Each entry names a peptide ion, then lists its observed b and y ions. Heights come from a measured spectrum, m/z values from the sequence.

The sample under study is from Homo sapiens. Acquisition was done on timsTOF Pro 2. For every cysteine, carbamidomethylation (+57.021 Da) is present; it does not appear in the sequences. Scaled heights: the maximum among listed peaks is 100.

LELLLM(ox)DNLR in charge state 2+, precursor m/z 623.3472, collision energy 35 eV
243.134 <48%> (b2)
356.218 <100%> (b3)
469.302 <33%> (b4)
517.273 <72%> (y4)
582.386 <5%> (b5)
664.308 <46%> (y5)
777.392 <29%> (y6)
890.476 <43%> (y7)
1003.560 <35%> (y8)

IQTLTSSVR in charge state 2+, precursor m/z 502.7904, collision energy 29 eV
242.150 <49%> (b2)
343.198 <38%> (b3)
361.219 <60%> (y3)
448.251 <47%> (y4)
549.299 <26%> (y5)
662.383 <35%> (y6)
763.431 <100%> (y7)
891.489 <11%> (y8)

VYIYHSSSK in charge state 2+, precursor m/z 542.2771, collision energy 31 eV
234.145 <26%> (y2)
263.139 <34%> (b2)
321.177 <23%> (y3)
376.223 <22%> (b3)
408.209 <29%> (y4)
545.268 <32%> (y5)
676.345 <17%> (b5)
708.331 <100%> (y6)
763.377 <18%> (b6)
821.415 <67%> (y7)
850.409 <21%> (b7)
984.479 <21%> (y8)

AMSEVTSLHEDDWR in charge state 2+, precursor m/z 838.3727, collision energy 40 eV
361.198 <100%> (y2)
419.159 <67%> (b4)
476.225 <55%> (y3)
518.228 <48%> (b5)
591.252 <22%> (y4)
619.276 <21%> (b6)
706.308 <19%> (b7)
819.392 <41%> (b8)
857.354 <79%> (y6)
956.451 <30%> (b9)
970.438 <62%> (y7)
1057.470 <21%> (y8)
1085.493 <30%> (b10)
1158.517 <80%> (y9)
1200.520 <21%> (b11)
1257.586 <29%> (y10)
1315.547 <62%> (b12)

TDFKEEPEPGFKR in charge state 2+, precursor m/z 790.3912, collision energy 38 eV
364.150 <68%> (b3)
492.245 <39%> (b4)
604.357 <72%> (y5)
621.288 <34%> (b5)
733.399 <18%> (y6)
750.330 <62%> (b6)
830.452 <100%> (y7)
847.383 <35%> (b7)
959.495 <31%> (y8)
976.426 <34%> (b8)
1088.537 <57%> (y9)
1216.632 <32%> (y10)
1405.663 <15%> (b12)

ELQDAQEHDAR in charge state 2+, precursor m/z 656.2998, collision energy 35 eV
361.183 <55%> (y3)
498.242 <84%> (y4)
627.284 <65%> (y5)
755.343 <48%> (y6)
826.380 <34%> (y7)
941.407 <45%> (y8)
951.417 <100%> (b8)
1069.466 <50%> (y9)
1137.481 <53%> (b10)